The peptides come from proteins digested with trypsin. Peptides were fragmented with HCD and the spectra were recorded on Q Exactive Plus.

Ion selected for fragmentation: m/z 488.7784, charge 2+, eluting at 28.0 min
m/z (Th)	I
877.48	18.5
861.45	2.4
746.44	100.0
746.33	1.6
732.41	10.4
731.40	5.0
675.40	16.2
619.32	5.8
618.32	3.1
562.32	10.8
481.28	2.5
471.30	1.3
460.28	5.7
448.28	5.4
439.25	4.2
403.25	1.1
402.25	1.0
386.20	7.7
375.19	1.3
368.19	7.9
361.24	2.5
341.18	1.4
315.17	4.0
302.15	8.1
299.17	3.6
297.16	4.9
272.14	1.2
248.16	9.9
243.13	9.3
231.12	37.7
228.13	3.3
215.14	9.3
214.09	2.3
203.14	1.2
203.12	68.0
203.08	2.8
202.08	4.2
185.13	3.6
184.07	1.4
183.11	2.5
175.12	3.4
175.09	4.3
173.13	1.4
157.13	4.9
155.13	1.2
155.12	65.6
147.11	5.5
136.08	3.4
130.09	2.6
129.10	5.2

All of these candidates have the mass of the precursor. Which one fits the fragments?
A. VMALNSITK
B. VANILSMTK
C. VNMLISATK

A (VMALNSITK). The number of matched b and y ions is 11 for A, 4 for B and 4 for C.

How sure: secure
Peak labels:
| m/z | ion |
|---|---|
| 129.10 | y1-H2O |
| 130.09 | y1-NH3 |
| 147.11 | y1 |
| 157.13 | internal-AL-CO |
| 175.09 | internal-MA-CO |
| 184.07 | internal-NS-H2O |
| 185.13 | internal-AL |
| 202.08 | internal-NS |
| 203.08 | internal-MA |
| 203.12 | a2 |
| 215.14 | internal-IT |
| 228.13 | internal-LN |
| 231.12 | b2 |
| 248.16 | y2 |
| 297.16 | internal-LNS-H2O |
| 299.17 | internal-ALN |
| 302.15 | b3 |
| 315.17 | internal-LNS |
| 361.24 | y3 |
| 386.20 | internal-ALNS |
| 439.25 | y8++ |
| 448.28 | y4 |
| 562.32 | y5 |
| 675.40 | y6 |
| 746.44 | y7 |
| 877.48 | y8 |